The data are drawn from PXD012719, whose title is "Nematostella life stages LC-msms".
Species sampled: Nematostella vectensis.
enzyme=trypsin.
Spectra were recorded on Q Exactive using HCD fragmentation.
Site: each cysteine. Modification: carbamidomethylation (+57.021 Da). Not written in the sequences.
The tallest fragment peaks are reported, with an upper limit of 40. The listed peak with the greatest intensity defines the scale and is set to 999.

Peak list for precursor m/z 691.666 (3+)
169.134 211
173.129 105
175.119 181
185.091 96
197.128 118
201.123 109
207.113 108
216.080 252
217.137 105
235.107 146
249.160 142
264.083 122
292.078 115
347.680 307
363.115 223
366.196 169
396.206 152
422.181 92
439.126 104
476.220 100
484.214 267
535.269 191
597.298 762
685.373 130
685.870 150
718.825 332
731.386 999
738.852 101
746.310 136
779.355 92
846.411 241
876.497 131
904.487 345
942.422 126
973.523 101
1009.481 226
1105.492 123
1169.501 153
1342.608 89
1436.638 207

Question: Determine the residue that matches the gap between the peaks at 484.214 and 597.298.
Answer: The observed gap, 113.084, agrees with the residue mass of leucine or isoleucine (L/I), 113.084.

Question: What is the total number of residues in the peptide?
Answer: A total of 17 residues.

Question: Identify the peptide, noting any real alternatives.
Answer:
1) DRPDLPPICYDPVLCSR (very strong)

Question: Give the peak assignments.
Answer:
169.13 internal PV-CO
175.12 y1
197.13 internal PV
347.68 b6^2+
366.20 y6^2+
396.21 b7^2+
422.18 y3
439.13 internal CYD
484.21 b4
535.27 y4
597.30 b5
731.39 y6
738.85 y12^2+
846.41 y7
876.50 a8
904.49 b8
1009.48 y8
1169.50 y9
1342.61 b11

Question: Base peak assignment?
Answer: m/z 731.386 is due to y6, that is, the last 6 residues (PVLCSR), charge 1+.

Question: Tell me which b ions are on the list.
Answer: b4, b5, b6, b7, b8 and b11.

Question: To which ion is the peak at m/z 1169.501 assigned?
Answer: The ion y9 gives the peak at m/z 1169.501; it corresponds to the last 9 residues (CYDPVLCSR), charge 1+.

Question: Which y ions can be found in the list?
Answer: y1, y3, y4, y6, y7, y8, y9 and y12.